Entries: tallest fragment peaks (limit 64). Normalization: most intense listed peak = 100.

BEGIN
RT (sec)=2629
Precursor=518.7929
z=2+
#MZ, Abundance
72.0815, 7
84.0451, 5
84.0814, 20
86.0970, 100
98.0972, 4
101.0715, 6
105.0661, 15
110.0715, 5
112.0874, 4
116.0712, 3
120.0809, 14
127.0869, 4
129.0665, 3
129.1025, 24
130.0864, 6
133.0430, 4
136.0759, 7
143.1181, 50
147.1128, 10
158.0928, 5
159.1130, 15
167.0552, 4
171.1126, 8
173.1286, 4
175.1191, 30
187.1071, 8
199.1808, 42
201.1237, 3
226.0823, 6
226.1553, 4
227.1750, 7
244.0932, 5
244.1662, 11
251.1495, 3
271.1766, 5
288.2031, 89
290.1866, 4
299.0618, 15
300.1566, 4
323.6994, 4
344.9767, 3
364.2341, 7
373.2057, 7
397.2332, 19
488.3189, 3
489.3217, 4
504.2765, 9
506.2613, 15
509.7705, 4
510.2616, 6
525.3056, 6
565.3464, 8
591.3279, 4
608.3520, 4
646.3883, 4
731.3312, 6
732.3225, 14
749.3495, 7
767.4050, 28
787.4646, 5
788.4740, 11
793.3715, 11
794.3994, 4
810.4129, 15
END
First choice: no confident match
Neutral mass: 1035.571 Da

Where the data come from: The sample derives from Dreissena polymorpha. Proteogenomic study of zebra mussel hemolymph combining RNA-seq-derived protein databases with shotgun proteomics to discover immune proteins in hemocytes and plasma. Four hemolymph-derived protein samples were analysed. Cleaved with trypsin. Instrument | Q Exactive.